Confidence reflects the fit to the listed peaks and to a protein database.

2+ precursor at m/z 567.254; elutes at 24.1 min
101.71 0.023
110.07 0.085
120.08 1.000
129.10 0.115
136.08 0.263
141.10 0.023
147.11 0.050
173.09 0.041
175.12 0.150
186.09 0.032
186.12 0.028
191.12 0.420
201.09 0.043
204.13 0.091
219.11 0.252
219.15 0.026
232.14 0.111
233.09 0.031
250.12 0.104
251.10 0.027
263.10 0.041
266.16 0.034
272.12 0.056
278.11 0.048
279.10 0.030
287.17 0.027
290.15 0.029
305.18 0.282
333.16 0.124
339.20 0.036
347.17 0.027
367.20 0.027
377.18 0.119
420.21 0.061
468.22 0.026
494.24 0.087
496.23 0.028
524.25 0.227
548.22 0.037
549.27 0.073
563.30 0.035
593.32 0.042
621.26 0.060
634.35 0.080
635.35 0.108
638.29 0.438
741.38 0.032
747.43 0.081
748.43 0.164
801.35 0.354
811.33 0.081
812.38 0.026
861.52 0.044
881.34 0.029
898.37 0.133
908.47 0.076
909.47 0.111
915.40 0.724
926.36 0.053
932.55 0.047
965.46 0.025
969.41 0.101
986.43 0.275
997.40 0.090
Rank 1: FANYNFSDR
Estimated probability: 99%
Mods: none | Molecular formula: C51H68N14O16 | Calculated mass: 1132.4938 Da | Backbone bonds with an ion: 8 of 8 | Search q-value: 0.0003 | Protein match: TonB-dependent receptor plug (Celly_0153, F0RGG3) | Residues: 531-539 | Organism: Cellulophaga lytica | Observed mass: 1132.493 Da | Specificity: one end was not made by the enzyme
Marked peaks: 120.08 [Imm-F] | 136.08 [Imm-Y] | 175.12 [y1] | 186.09 [int(AN)] | 191.12 [a2] | 219.11 [b2] | 250.12 [int(NY-CO)] | 278.11 [int(NY)] | 290.15 [y2] | 333.16 [b3] | 377.18 [y3] | 524.25 [y4] | 621.26 [y5-NH3] | 638.29 [y5] | 801.35 [y6] | 898.37 [y7-NH3] | 915.40 [y7] | 969.41 [y8-NH3] | 986.43 [y8]

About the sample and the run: Organisms in this study: Cellulophaga lytica and Pseudosulfitobacter pseudonitzschiae. Recorded for this sample: material: cells from agar colonies; medium: RMAR agar (1.2% agar). Cleavage enzyme: trypsin. The peptide ions were fragmented by HCD; the mass spectrometer was Orbitrap Exploris 480.